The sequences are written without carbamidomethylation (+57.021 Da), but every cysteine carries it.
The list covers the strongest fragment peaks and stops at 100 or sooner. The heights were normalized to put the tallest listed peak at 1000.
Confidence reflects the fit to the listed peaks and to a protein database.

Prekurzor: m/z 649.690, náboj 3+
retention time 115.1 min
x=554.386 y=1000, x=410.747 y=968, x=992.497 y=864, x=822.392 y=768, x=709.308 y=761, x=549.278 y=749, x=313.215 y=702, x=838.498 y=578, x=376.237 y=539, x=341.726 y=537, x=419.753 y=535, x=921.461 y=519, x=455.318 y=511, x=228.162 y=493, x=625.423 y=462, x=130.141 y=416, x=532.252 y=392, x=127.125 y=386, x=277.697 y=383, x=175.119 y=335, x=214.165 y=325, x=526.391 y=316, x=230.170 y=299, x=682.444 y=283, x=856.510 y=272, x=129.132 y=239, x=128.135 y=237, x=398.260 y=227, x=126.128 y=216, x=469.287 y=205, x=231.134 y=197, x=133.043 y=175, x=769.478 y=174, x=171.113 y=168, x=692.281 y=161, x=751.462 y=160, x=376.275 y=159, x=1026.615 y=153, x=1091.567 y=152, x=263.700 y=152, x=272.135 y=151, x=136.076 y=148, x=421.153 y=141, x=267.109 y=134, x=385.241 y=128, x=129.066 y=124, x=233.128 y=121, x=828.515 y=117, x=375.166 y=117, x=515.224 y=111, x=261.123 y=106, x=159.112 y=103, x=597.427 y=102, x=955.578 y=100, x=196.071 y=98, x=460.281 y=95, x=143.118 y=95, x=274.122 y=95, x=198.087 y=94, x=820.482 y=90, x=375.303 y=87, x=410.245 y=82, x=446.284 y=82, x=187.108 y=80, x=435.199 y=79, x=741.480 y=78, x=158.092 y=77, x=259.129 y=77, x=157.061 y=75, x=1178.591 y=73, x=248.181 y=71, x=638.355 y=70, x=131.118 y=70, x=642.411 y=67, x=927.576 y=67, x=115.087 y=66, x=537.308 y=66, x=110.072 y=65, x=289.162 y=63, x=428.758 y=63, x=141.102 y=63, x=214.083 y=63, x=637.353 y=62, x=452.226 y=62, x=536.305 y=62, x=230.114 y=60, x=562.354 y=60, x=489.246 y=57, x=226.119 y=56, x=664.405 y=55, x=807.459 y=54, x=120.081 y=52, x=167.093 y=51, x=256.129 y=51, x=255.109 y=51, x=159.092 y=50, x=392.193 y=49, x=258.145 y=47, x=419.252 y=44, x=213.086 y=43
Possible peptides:
  TVVKGVAGGSVAVLCPYNR | almost certain
PTMs: only the fixed ones; Calculated mass: 1946.0408 Da; Explained intensity: 28%; Bonds covered: 10 of 18; Protein: Polymeric immunoglobulin receptor (PIGR, P01833); Position in protein: 357-375; Species: Homo sapiens
Fragment matches: 133.04 [imm C(cam)], 136.08 [imm Y], 158.09 [y1-NH3], 175.12 [y1], 258.15 [SVA internal], 272.14 [y2-NH3], 289.16 [y2], 375.17 [PYN internal], 421.15 [CPY internal], 435.20 [y3-NH3], 452.23 [y3], 532.25 [y4-NH3], 549.28 [y4], 692.28 [y5-NH3], 709.31 [y5], 822.39 [y6], 921.46 [y7], 992.50 [y8], 1091.57 [y9], 1178.59 [y10]

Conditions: Sample species: Homo sapiens. Conditions of this sample: material: induced sputum supernatant. The spectra were recorded with HCD fragmentation.